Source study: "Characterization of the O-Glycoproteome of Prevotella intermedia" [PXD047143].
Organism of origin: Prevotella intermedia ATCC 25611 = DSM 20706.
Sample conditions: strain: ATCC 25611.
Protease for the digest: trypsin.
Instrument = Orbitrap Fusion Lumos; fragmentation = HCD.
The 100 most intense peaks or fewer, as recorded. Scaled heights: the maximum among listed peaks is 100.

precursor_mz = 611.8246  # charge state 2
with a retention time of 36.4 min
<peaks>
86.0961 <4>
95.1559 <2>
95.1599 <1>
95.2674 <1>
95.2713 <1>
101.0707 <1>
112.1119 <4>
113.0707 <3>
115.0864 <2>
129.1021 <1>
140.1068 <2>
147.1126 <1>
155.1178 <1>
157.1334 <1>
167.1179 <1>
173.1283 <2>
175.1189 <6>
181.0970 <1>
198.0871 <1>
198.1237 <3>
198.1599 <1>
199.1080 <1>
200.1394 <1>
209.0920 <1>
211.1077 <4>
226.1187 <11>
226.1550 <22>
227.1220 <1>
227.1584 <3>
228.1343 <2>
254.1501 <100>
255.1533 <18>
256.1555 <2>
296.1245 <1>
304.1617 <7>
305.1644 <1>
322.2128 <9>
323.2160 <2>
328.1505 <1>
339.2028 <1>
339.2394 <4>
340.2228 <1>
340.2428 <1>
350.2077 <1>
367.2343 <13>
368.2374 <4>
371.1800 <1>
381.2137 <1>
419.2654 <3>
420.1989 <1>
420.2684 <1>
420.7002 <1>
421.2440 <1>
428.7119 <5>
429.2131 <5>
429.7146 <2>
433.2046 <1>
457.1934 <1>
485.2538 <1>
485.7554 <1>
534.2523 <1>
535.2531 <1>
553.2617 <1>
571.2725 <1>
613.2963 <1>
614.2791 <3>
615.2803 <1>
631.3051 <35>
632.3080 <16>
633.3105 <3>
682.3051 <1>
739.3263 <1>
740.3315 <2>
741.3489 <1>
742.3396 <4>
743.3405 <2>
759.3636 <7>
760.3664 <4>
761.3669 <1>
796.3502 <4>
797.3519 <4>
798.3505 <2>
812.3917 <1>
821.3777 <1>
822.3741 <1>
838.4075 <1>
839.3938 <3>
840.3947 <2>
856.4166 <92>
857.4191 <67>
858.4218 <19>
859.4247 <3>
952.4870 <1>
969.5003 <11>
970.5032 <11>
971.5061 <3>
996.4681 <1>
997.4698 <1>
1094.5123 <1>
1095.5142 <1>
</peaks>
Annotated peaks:
b2 254.15
y7 856.42
y7 13C 857.42
y5 631.31
a2 226.16
y7 13C2 858.42
b2 13C 255.15
y5 13C 632.31
b3 367.23
y8 969.50
internal-PQ 226.12
y8 13C 970.50
y2 304.16
y6 759.36
y1 175.12
y7^2+ 428.71
y7^2+ 13C 429.21
a1 112.11
b3 13C 368.24
y6-NH3 742.34
L/I immonium 86.10
y6 13C 760.37
a3 339.24
y8 13C2 971.51
y5-NH3 614.28
y7 13C3 859.42
y5 13C2 633.31
a2 13C 227.16
internal-PQ-CO 198.12
y7-NH3 839.39
y6-NH3 13C 743.34
y7^2+ 13C2 429.71
b2 13C2 256.16
b1 140.11
y7-NH3 13C 840.39
internal-NL 228.13
internal-PQ 13C 227.12
y5-NH3 13C 615.28
y7-NH3^2+ 420.20
y6-H2O 741.35
y8^2+ 13C 485.76
y8^2+ 485.25
y6 13C2 761.37
y6-H2O^2+ 371.18
b3-NH3 350.21
internal-PTEE 457.19
y4 534.25
y2 13C 305.16
y7-NH3^2+ 13C 420.70
internal-NL-CO 200.14
internal-LPQ 339.20
y7-H2O 838.41
y3 433.20
a3 13C 340.24
internal-PQPTE 553.26
internal-PT-H2O 181.10
internal-PTE 328.15
internal-PT 199.11
internal-PQPTEE 682.31
Q immonium 101.07
Leading candidate: (+26)-LNLPQPTEER
Probability: 0.85
Could also be: anything else (prob. 0.15)
Modifications: an acetaldehyde adduct on the N-terminus
Calculated monoisotopic mass: 1221.6354 Da
Explained intensity: 89%
Protein match: Ribosome-recycling factor (frr, A0A0H5B560)
Position in protein: 102-111
Organism: Prevotella intermedia
Order not fixed by the main ion series: none